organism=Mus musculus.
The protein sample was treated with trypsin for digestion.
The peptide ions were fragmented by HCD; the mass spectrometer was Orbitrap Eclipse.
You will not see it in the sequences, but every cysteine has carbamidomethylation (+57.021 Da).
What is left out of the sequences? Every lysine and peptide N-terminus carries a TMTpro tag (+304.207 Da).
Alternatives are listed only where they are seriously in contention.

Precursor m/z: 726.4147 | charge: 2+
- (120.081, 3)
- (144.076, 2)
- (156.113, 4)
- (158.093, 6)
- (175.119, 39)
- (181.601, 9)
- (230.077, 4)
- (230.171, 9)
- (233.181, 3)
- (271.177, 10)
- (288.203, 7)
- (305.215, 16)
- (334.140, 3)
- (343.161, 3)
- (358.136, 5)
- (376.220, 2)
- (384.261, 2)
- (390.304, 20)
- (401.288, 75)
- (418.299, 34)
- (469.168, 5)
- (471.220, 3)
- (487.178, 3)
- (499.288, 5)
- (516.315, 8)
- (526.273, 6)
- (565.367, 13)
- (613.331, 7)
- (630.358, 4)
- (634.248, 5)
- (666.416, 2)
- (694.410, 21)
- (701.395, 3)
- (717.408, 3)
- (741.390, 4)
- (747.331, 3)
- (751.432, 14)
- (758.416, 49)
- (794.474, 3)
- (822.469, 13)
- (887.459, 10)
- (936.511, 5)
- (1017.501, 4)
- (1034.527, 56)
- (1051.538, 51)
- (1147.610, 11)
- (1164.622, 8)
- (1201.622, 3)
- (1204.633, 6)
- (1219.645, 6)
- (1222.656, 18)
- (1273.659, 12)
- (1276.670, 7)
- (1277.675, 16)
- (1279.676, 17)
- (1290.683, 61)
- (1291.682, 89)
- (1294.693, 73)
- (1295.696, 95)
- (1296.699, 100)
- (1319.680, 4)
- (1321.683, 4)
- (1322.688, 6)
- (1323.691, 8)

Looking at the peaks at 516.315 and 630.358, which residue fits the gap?
Here the gap is 114.043, a match for asparagine (N) with its residue mass of 114.043.

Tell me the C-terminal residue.
Arginine [R].

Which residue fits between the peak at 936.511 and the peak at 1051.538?
It works out to 115.027, which fits aspartate (D) (residue mass 115.027).

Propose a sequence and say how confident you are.
IFEGANDILR (secure, 99%)

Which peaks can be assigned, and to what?
| m/z | ion |
|---|---|
| 175.119 | y1 |
| 288.203 | y2 |
| 401.288 | y3 |
| 516.315 | y4 |
| 630.358 | y5 |
| 701.395 | y6 |
| 758.416 | y7 |
| 887.459 | y8 |
| 1034.527 | y9 |
| 418.299 | b1 |
| 565.367 | b2 |
| 694.410 | b3 |
| 751.432 | b4 |
| 822.469 | b5 |
| 936.511 | b6 |
| 1051.538 | b7 |
| 1164.622 | b8 |
| 158.093 | y1-NH3 |
| 271.177 | y2-NH3 |
| 384.261 | y3-NH3 |
| 499.288 | y4-NH3 |
| 613.331 | y5-NH3 |
| 741.390 | y7-NH3 |
| 1017.501 | y9-NH3 |
| 390.304 | a1 |
| 666.416 | a3 |
| 794.474 | a5 |
| 717.408 | precursor-H2O++ |
| 230.077 | int(ND) |
| 334.140 | int(FEG) |
| 343.161 | int(NDI) |
| 358.136 | int(GAND) |
| 120.081 | Imm-F |
| 305.215 | tag ion |

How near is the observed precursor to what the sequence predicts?
The calculated m/z comes out at 726.4125, for an error of +3.0 ppm.

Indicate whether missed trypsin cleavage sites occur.
Missed cleavages: none.